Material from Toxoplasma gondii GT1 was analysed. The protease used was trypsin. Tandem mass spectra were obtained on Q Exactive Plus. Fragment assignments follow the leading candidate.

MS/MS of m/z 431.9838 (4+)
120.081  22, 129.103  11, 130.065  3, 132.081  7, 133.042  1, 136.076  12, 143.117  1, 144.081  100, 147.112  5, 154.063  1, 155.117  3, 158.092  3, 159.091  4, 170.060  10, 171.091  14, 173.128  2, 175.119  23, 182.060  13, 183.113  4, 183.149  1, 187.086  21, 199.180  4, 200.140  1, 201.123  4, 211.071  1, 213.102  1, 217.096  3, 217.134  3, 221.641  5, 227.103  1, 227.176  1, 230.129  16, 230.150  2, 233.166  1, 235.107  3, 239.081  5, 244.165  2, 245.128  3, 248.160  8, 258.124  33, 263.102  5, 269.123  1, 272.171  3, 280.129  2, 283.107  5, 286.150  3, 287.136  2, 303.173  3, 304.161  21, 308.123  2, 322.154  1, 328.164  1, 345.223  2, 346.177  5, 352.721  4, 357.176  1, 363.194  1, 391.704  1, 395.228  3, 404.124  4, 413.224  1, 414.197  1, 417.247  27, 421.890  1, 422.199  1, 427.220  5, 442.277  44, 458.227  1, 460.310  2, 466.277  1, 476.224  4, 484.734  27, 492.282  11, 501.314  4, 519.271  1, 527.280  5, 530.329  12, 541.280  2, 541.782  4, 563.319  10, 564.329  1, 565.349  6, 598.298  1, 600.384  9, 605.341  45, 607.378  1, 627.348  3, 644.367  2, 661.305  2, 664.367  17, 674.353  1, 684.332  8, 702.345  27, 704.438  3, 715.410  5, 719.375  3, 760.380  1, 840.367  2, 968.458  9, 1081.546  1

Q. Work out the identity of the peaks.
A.
175.119: y1
304.161: y2
417.247: y3
530.329: y4
644.367: y5
466.277: b4
565.349: b5
363.194: b6++
391.704: b7++
427.220: b8++
968.458: b9
484.734: b9++
1081.546: b10
541.280: b10++
598.298: b11++
158.092: y1-NH3
286.150: y2-H2O
287.136: y2-NH3
627.348: y5-NH3
476.224: b9-NH3++
357.176: int. GADL
404.124: int. C(cam)GAD
414.197: int. ADLN
133.042: imm C(cam)

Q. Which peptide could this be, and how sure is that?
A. KLSHVC(cam)GADLNILER - very strong

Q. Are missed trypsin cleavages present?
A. 1, namely after K1.

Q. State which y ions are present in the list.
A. y1, y2, y3, y4 and y5.